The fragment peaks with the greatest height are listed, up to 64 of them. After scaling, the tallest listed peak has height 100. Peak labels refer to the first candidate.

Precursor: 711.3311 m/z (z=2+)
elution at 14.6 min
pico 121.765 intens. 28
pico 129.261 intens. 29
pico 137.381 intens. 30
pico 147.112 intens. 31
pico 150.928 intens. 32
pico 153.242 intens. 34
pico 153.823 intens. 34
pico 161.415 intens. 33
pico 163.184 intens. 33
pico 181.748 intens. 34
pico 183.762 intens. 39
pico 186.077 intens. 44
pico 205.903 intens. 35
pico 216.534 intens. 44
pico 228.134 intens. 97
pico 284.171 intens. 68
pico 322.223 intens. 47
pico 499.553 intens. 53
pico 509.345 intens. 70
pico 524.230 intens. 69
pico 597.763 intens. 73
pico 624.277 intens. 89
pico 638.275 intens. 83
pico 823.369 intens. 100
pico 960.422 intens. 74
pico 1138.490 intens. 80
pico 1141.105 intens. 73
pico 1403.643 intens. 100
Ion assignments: {"147.112": "y1", "228.134": "b2", "284.171": "y2", "524.230": "y9 2+", "597.763": "y10 2+", "638.275": "b11 2+", "823.369": "y7", "960.422": "y8", "1138.490": "b10"}
Call: LNFSHGSHEEHK
Match confidence: 99%
Other possibilities: none found
Modifications: none; Mass error: -0.5 ppm; Matched intensity: 43%; Bonds covered: 6 of 11; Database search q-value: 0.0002; Taxon: Staphylococcus aureus; Observed mass: 1420.648 Da

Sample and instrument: Origin (species): Staphylococcus aureus. The sample: extract: insoluble protein fraction, trypsin digest. Proteins were proteolysed with trypsin. Source instrument: Q Exactive.